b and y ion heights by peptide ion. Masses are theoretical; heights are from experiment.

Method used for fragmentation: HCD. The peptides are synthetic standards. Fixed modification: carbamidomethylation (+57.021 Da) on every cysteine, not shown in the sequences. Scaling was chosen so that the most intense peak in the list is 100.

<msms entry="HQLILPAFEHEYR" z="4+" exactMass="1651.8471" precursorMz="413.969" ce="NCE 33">
<MZ>175.119 266.125 302.646 338.182 350.166 367.167 379.209 440.701 467.225 476.220 492.293 524.746 581.288 604.284 605.377 733.326 880.395 951.432 1048.485</MZ>
<rel_int>19 78 24 44 17 7 98 25 24 35 100 45 1 48 4 34 45 33 1</rel_int>
<assignment>"y1" "b2" "y4²⁺" "y2" "y8³⁺" "y5²⁺" "b3" "y6²⁺" "y3" "y7²⁺" "b4" "y8²⁺" "y9²⁺" "y4" "b5" "y5" "y6" "y7" "y8"</assignment>
</msms>

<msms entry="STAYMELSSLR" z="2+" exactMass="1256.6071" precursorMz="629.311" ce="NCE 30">
<MZ>175.119 189.087 260.124 288.203 375.235 418.221 423.187 462.267 499.752 554.228 575.351 683.271 704.394 835.434 998.498 1069.535</MZ>
<rel_int>6 20 22 2 11 5 11 34 2 3 41 2 70 100 58 44</rel_int>
<assignment>"y1" "b2" "b3" "y2" "y3" "y7²⁺" "b4" "y4" "y8²⁺" "b5" "y5" "b6" "y6" "y7" "y8" "y9"</assignment>
</msms>

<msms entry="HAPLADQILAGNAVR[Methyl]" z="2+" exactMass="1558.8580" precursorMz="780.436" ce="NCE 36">
<MZ>189.135 209.103 359.240 419.240 473.283 490.277 530.305 601.342 605.304 676.388 714.426 827.510 846.447 955.568 1070.595 1141.632 1254.716 1351.769 1422.806</MZ>
<rel_int>17 100 3 3 1 1 11 19 1 6 30 17 1 34 21 28 10 89 6</rel_int>
<assignment>"y1" "b2" "y3" "b4" "y4" "b5" "y5" "y6" "b6" "y13²⁺" "y7" "y8" "b8" "y9" "y10" "y11" "y12" "y13" "y14"</assignment>
</msms>

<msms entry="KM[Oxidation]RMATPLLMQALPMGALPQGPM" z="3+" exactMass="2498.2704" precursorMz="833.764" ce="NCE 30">
<MZ>150.058 247.111 304.133 368.186 432.191 473.254 529.244 529.796 595.316 634.316 642.328 659.346 694.864 735.364 751.406 799.933 865.453 893.964 929.482 945.501 986.024 998.480 1034.551 1058.585 1098.580 1111.564 1127.091 1189.625 1317.684 1388.721 1501.805</MZ>
<rel_int>2 82 46 1 5 4 100 8 6 1 6 12 30 5 26 2 4 6 22 5 24 13 1 5 5 2 6 3 2 3 10</rel_int>
<assignment>"y1" "y2" "y3" "b6²⁺" "y4" "b8²⁺" "y5" "b9²⁺" "b10²⁺" "b5" "y6" "b11²⁺" "b12²⁺" "b6" "b13²⁺" "b14²⁺" "b15²⁺" "b16²⁺" "b17²⁺" "b8" "b18²⁺" "y10" "b19²⁺" "b9" "b20²⁺" "y11" "b21²⁺" "b10" "b11" "b12" "b13"</assignment>
</msms>

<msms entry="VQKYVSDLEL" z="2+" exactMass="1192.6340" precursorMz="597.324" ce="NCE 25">
<MZ>132.102 228.134 261.145 410.714 467.256 519.293 531.777 576.288 618.361 820.420 933.504 966.514 1062.547 1094.573</MZ>
<rel_int>73 82 43 22 51 27 94 31 63 59 100 69 84 16</rel_int>
<assignment>"y1" "b2" "y2" "b7²⁺" "b8²⁺" "b4" "b9²⁺" "y5" "b5" "b7" "b8" "y8" "b9" "y9"</assignment>
</msms>

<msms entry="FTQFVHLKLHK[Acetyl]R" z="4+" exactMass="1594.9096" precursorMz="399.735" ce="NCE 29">
<MZ>175.119 241.645 249.123 298.187 325.207 345.224 358.229 362.235 377.182 407.252 418.777 449.938 482.283 483.621 487.306 536.841 595.367 610.375 674.404 723.462 836.547 973.605</MZ>
<rel_int>12 14 7 9 30 16 7 13 5 9 25 1 42 8 93 39 51 100 8 44 28 7</rel_int>
<assignment>"y1" "y3²⁺" "b2" "y4²⁺" "y7³⁺" "y2" "y8³⁺" "y5²⁺" "b3" "y9³⁺" "y6²⁺" "y10³⁺" "y3" "y11³⁺" "y7²⁺" "y8²⁺" "y4" "y9²⁺" "y10²⁺" "y5" "y6" "y7"</assignment>
</msms>

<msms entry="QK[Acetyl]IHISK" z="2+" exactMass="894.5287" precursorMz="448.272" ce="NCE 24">
<MZ>147.113 234.145 299.171 347.229 484.288 597.372 662.398 749.430</MZ>
<rel_int>100 89 15 45 62 65 14 11</rel_int>
<assignment>"y1" "y2" "b2" "y3" "y4" "y5" "b5" "b6"</assignment>
</msms>

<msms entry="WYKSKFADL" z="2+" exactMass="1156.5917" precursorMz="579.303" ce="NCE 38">
<MZ>132.102 247.129 318.166 350.150 404.732 420.724 456.242 465.234 478.245 486.263 565.277 593.329 680.361 693.372 808.456 840.440 911.477 971.520</MZ>
<rel_int>63 84 7 14 6 5 6 17 6 6 13 50 100 6 100 33 4 35</rel_int>
<assignment>"y1" "y2" "y3" "b2" "y7²⁺" "b6²⁺" "b7²⁺" "y4" "b3" "y8²⁺" "b4" "y5" "y6" "b5" "y7" "b6" "b7" "y8"</assignment>
</msms>

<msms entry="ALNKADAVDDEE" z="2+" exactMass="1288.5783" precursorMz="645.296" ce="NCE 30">
<MZ>148.060 185.128 277.103 299.171 342.687 392.130 392.222 427.266 449.735 498.303 507.157 507.249 571.770 606.225 609.778 613.330 677.262 684.367 783.436 898.463 991.421 1013.490 1105.464 1142.532</MZ>
<rel_int>100 41 30 15 5 15 4 15 10 23 20 16 2 6 1 41 3 59 74 33 5 54 23 20</rel_int>
<assignment>"y1" "b2" "y2" "b3" "b7²⁺" "y3" "b8²⁺" "b4" "b9²⁺" "b5" "y4" "b10²⁺" "b11²⁺" "y5" "y11²⁺" "b6" "y6" "b7" "b8" "b9" "y9" "b10" "y10" "b11"</assignment>
</msms>

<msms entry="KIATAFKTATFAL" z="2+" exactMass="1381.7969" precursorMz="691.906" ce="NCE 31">
<MZ>132.102 203.139 242.186 313.223 350.207 414.271 485.308 517.306 571.316 590.840 623.340 626.358 632.377 751.435 760.472 861.519 898.503 932.556 969.540 1033.604 1070.588 1141.625 1180.672 1254.709</MZ>
<rel_int>67 62 71 46 17 29 29 12 8 37 8 67 58 29 33 12 42 29 33 29 33 100 17 21</rel_int>
<assignment>"y1" "y2" "b2" "b3" "y3" "b4" "b5" "b10²⁺" "y11²⁺" "b11²⁺" "y6" "b12²⁺" "b6" "y7" "b7" "b8" "y8" "b9" "y9" "b10" "y10" "y11" "b11" "y12"</assignment>
</msms>

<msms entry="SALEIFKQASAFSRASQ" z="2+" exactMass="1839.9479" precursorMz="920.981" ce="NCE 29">
<MZ>147.076 159.076 234.108 272.160 305.146 401.203 461.247 514.287 548.279 590.807 661.356 664.341 695.347 720.883 766.384 768.912 785.405 789.451 804.431 841.947 847.947 853.416 877.465 917.509 924.453 988.546 1052.512 1075.578 1146.615 1180.607 1293.684 1327.675 1440.759 1569.802</MZ>
<rel_int>5 5 3 30 1 100 6 41 24 15 15 19 19 24 20 12 19 6 12 23 23 48 5 26 79 17 100 4 4 61 4 77 18 7</rel_int>
<assignment>"y1" "b2" "y2" "b3" "y3" "b4" "y4" "b5" "y5" "y11²⁺" "b6" "y12²⁺" "y6" "y13²⁺" "y7" "b14²⁺" "y14²⁺" "b7" "b15²⁺" "y15²⁺" "b16²⁺" "y8" "y16²⁺" "b8" "y9" "b9" "y10" "b10" "b11" "y11" "b12" "y12" "y13" "y14"</assignment>
</msms>

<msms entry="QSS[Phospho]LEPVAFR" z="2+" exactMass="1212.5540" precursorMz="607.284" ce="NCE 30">
<MZ>175.119 216.098 295.176 322.187 383.096 393.224 492.293 589.346 625.223 718.388 831.472 998.471</MZ>
<rel_int>7 5 6 6 2 8 3 100 2 23 9 4</rel_int>
<assignment>"y1" "b2" "y5²⁺" "y2" "b3" "y3" "y4" "y5" "b5" "y6" "y7" "y8"</assignment>
</msms>

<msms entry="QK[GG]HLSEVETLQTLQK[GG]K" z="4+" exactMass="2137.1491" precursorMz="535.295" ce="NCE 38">
<MZ>147.113 315.700 354.693 389.251 419.214 468.749 508.263 517.309 533.270 583.794 621.347 630.393 708.379 731.441 837.421 859.500 936.490 1065.532 1166.580</MZ>
<rel_int>28 7 4 93 13 27 16 53 30 23 6 56 4 100 18 20 14 11 9</rel_int>
<assignment>"y1" "y4²⁺" "b5²⁺" "y2" "b6²⁺" "b7²⁺" "b3" "y3" "b8²⁺" "b9²⁺" "b4" "y4" "b5" "y5" "b6" "y6" "b7" "b8" "b9"</assignment>
</msms>